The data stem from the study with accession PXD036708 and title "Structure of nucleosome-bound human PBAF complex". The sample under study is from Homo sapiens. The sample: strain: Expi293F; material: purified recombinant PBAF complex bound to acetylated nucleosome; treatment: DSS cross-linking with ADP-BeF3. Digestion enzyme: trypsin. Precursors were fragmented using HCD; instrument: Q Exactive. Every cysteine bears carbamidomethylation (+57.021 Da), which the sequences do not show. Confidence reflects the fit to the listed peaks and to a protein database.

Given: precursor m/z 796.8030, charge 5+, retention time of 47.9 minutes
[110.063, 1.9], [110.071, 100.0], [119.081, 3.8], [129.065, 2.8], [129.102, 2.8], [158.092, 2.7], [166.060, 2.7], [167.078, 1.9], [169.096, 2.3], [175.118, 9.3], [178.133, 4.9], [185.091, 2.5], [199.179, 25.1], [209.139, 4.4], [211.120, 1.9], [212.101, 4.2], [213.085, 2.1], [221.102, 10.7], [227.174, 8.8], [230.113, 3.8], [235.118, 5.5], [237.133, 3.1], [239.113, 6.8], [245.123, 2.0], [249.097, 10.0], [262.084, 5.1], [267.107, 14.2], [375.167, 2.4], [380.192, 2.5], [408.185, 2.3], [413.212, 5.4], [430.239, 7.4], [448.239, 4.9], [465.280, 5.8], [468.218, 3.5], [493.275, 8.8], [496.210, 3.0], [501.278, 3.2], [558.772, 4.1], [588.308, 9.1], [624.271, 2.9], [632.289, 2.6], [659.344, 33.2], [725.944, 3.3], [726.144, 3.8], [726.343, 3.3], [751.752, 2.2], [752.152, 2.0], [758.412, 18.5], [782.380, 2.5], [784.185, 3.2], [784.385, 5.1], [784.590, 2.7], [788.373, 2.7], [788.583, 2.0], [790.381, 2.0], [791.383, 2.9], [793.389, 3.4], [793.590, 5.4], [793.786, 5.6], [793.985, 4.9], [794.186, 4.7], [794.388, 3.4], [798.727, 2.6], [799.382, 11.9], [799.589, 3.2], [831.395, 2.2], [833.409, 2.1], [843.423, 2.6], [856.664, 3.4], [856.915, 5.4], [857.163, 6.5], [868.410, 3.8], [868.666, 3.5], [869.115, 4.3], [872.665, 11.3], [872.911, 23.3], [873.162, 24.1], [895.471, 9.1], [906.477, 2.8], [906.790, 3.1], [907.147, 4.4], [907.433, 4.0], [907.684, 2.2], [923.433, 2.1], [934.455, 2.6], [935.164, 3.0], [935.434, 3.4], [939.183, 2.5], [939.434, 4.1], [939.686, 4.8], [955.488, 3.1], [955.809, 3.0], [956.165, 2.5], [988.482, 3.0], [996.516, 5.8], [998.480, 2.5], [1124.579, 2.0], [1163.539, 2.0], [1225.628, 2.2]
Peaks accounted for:
m/z 175.12: y1
m/z 430.24: y4
m/z 501.28: y5
m/z 588.31: y6
m/z 659.34: y7
m/z 758.41: y8
m/z 895.47: y9
m/z 448.24: y9++
m/z 996.52: y10
m/z 1124.58: y11
m/z 1225.63: y12
m/z 906.48: y25+++
m/z 955.49: y26+++
m/z 227.17: b2
m/z 493.28: b4
m/z 988.48: b9
m/z 558.77: b10++
m/z 632.29: b11++
m/z 843.42: b22+++
m/z 158.09: y1-NH3
m/z 245.12: y2-NH3
m/z 413.21: y4-NH3
m/z 833.41: b8-H2O
m/z 199.18: a2
m/z 465.28: a4
m/z 793.39: parent-NH3^5
m/z 169.10: int AP
m/z 185.09: int PS
m/z 209.14: int HV-CO
m/z 211.12: int TH-CO
m/z 212.10: int QT-H2O
m/z 221.10: int TH-H2O
m/z 230.11: int QT
m/z 235.12: int HP
m/z 237.13: int HV
m/z 239.11: int TH
m/z 249.10: int EH-H2O
m/z 267.11: int EH
m/z 380.19: int IEH
m/z 468.22: int TQTH
m/z 496.21: int PSSSH
m/z 624.27: int PSSSHQ
m/z 110.07: imm. H
m/z 793.59: parent-NH3^5 isotope
m/z 793.79: parent-NH3^5 2nd isotope
m/z 793.99: parent-NH3^5 3rd isotope
Best match: LIEHPSSSHQM[Oxidation]LSEIRPQAIEQVQTQTHVASAPASR
ID confidence: fairly high
Calculated monoisotopic mass: 3978.9970 Da | Error: -4.6 ppm | Cleavages seen: 16 of 35 | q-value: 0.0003 | Protein match: AT-rich interactive domain-containing protein 2 (ARID2, Q68CP9) | Species: Homo sapiens | Neutral mass: 3978.979 Da